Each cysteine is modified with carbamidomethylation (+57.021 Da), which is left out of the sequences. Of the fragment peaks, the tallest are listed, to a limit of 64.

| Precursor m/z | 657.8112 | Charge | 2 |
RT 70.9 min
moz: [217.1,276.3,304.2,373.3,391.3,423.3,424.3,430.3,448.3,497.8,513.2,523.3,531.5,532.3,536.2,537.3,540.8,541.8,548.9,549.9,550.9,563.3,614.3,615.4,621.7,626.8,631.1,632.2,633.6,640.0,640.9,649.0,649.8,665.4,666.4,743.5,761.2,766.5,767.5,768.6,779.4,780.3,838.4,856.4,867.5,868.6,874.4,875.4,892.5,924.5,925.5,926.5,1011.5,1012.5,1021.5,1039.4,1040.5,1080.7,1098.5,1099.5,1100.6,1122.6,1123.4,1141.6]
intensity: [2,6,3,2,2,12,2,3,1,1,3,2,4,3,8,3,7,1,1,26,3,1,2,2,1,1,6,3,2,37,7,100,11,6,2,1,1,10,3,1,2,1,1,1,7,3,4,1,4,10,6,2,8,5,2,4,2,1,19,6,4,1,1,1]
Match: SESSGTTELFTR [very strong, 99%]
Chemical formula: C54H87N15O23
Monoisotopic mass: 1313.6099 Da
Matched intensity: 60%
Order not fixed by the main ion series: S1-E2, F10-R12
Assignments: parent-H2O^2 (649.0), y10^2 (549.9), y10 (1098.5), y3 (423.3), y6 (766.5), y8 (924.5), y7 (867.5), y5 (665.4), y10+i (1099.5), y8+i (925.5), b9 (892.5), b9-H2O (874.4), b3 (304.2), y7+i (868.6), y6+i (767.5), b5-H2O (430.3), b4 (391.3), b8 (779.4), b4-H2O (373.3), y3+i (424.3), y5+i (666.4), b9-H2O+i (875.4), b8+i (780.3)

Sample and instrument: Digestion of the proteins employed trypsin. MS/MS on LTQ Orbitrap Velos, fragmentation by CID. Low-resolution MS/MS; allow 0.5 m/z on fragment masses.